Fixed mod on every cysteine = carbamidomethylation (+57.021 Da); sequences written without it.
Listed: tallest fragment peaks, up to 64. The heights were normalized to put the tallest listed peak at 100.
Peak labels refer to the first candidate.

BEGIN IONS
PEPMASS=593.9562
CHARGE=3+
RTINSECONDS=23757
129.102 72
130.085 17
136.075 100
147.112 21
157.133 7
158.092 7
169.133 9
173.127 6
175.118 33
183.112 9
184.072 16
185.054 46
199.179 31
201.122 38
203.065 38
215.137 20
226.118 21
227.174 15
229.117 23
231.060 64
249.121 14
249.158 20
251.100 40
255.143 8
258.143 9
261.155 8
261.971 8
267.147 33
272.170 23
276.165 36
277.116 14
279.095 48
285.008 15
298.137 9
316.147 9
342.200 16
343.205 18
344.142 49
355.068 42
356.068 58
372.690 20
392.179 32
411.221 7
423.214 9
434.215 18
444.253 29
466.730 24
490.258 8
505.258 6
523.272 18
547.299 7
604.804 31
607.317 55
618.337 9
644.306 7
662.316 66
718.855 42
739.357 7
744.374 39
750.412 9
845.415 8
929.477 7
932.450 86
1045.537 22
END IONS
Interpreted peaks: 136.075 immonium Y | 158.092 y1-NH3 | 173.127 int(IS-CO) | 175.118 y1 | 183.112 int(IS-H2O) | 199.179 int(LL-CO) | 201.122 int(IS) | 203.065 a2 | 227.174 int(LL) | 229.117 int(DL) | 231.060 b2 | 251.100 int(DY-CO) | 255.143 y2-NH3 | 272.170 y2 | 279.095 int(DY) | 316.147 a3 | 342.200 int(DLL) | 343.205 y3 | 344.142 b3 | 372.690 y6++ | 392.179 int(LDY) | 423.214 y7++ | 444.253 y4 | 466.730 y8++ | 523.272 y9++ | 604.804 y10++ | 607.317 y5 | 662.316 y11++ | 718.855 y12++ | 744.374 y6 | 845.415 y7 | 932.450 y8 | 1045.537 y9
What it could be:
1. DDLLDYISTHYTAPR, 99%
Modified residues: none
Formula: C79H118N20O27
Calculated mass: 1778.8475 Da
Error: -0.4 ppm
Explained intensity: 65%
Bond coverage: 13 of 14
Source protein: Mitochondrial-processing peptidase subunit beta (TRIADDRAFT_63547, B3RIC4)
Position in protein: 209-223
Measured neutral mass: 1778.847 Da
Residues whose order the peaks leave open: none

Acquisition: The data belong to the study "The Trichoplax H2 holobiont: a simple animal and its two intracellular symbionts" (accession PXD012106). The sample is from Trichoplax sp. H2. Enzymatic digestion was performed using trypsin. Instrument = Q Exactive; fragmentation = HCD.